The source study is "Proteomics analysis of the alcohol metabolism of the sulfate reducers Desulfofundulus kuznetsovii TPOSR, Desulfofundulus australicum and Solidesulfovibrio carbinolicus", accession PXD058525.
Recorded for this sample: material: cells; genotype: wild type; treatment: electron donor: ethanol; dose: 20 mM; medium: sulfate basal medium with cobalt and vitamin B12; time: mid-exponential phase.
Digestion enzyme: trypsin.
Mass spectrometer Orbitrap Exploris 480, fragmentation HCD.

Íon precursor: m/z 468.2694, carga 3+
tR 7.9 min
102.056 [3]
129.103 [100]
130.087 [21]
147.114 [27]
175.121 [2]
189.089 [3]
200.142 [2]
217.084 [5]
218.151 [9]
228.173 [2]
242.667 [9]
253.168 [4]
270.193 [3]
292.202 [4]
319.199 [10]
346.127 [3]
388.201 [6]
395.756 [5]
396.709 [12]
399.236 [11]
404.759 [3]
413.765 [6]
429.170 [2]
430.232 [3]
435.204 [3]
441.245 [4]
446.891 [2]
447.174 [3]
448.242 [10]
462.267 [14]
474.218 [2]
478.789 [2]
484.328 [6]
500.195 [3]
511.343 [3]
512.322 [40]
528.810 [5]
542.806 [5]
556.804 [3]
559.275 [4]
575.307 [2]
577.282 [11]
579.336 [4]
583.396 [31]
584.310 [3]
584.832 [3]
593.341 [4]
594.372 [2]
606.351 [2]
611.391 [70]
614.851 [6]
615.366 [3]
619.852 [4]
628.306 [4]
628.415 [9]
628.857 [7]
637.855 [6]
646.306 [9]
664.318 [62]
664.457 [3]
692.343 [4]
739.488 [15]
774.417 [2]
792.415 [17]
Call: LRELVKSEETAK
Conf.: firm
Mods: none
Calculated mass: 1401.7827 Da
Explained intensity: 82%
Backbone bonds with an ion: 10 of 11
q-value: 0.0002
Observed mass: 1401.786 Da
Residues whose order the peaks leave open: L1-R2
Explained peaks: [(102.056, "imm(E)"), (129.103, "y1-18"), (130.087, "y1-17"), (147.114, "y1"), (189.089, "internal-SE-28"), (200.142, "y2-18"), (217.084, "internal-SE"), (218.151, "y2"), (228.173, "internal-VK"), (253.168, "b2-17"), (270.193, "b2"), (319.199, "y3"), (346.127, "internal-SEE"), (388.201, "y7-17^2+"), (396.709, "y7^2+"), (399.236, "b3"), (404.759, "b7-18^2+"), (413.765, "b7^2+"), (430.232, "y4-18"), (447.174, "internal-SEET"), (448.242, "y4"), (462.267, "parent-18^3+"), (474.218, "internal-KSEE"), (484.328, "a4"), (512.322, "b4"), (542.806, "b9^2+"), (559.275, "y5-18"), (577.282, "y5"), (583.396, "a5"), (611.391, "b5"), (646.306, "y6-18"), (664.318, "y6"), (739.488, "b6"), (792.415, "y7")]